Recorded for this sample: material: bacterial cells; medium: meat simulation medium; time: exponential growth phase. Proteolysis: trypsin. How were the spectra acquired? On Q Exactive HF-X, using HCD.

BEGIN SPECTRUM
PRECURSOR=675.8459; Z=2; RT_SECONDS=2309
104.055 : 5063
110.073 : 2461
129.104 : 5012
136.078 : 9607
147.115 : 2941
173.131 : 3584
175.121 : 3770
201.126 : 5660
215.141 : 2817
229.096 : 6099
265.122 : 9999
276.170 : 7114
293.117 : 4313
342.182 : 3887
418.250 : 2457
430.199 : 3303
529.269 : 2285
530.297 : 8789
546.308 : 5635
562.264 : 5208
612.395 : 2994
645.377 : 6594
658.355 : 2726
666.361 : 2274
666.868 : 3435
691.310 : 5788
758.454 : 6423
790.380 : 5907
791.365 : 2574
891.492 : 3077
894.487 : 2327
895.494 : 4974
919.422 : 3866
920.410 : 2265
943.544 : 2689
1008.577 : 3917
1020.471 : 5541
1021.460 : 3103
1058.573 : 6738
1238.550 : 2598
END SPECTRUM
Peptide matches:
1) YEN[Deamidated]GQLVQAATR | very high
Modified residues: deamidation on N3 | Chemical formula: C57H91N17O21 | Monoisotopic mass: 1349.6575 Da | Precursor mass error: +14.6 ppm | Share of listed intensity explained: 33% | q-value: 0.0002 | Source protein: DNA ligase (ligA, A0AAW9K8S4) | Location: 130-141 | Organism: Carnobacterium maltaromaticum | Precursor neutral mass: 1349.677 Da | Residues the ladder does not order: Y1-E2, G4-L6
Peaks accounted for:
- imm. Y, 136.078
- y1, 175.121
- a2, 265.122
- y2, 276.170
- b2, 293.117
- y4, 418.250
- y5, 546.308
- y6, 645.377
- y9, 943.544
- y10, 1058.573